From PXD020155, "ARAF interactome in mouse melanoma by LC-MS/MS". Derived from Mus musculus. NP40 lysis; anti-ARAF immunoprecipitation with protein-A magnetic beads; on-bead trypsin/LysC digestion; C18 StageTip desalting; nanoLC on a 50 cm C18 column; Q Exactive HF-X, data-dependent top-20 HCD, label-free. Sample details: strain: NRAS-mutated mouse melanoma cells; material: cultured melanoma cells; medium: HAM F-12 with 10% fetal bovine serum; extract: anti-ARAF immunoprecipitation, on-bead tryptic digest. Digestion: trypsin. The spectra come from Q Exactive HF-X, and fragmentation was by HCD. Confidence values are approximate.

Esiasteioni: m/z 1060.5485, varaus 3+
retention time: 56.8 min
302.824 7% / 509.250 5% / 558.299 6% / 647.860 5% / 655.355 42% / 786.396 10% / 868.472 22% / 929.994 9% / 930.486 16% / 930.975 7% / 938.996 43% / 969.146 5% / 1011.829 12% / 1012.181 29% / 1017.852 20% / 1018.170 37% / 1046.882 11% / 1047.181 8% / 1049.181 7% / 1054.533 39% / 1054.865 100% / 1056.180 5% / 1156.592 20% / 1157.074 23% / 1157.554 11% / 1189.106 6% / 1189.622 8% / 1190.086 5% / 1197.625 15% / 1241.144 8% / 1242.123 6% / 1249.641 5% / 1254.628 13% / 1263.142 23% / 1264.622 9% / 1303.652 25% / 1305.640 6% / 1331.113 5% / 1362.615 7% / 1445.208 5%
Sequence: VLMGRVPDRGGRPNEIEPPPPEMPPWQK - 0.60
Marked peaks:
302.824 7% none / 509.250 5% int PPWQ / 558.299 6% y4 / 647.860 5% b12++ / 655.355 42% y5 / 786.396 10% y6 / 868.472 22% b8 / 929.994 9% b17-H2O++ / 930.486 16% b17-NH3++ / 930.975 7% none / 938.996 43% b17++ / 969.146 5% none / 1011.829 12% none / 1012.181 29% none / 1017.852 20% none / 1018.170 37% none / 1046.882 11% none / 1047.181 8% none / 1049.181 7% none / 1054.533 39% precursor-H2O+++ / 1054.865 100% precursor-NH3+++ / 1056.180 5% none / 1156.592 20% y20++ / 1157.074 23% none / 1157.554 11% none / 1189.106 6% b22-NH3++ / 1189.622 8% none / 1190.086 5% none / 1197.625 15% b22++ / 1241.144 8% none / 1242.123 6% none / 1249.641 5% none / 1254.628 13% b23-NH3++ / 1263.142 23% b23++ / 1264.622 9% none / 1303.652 25% y11 / 1305.640 6% none / 1331.113 5% none / 1362.615 7% none / 1445.208 5% none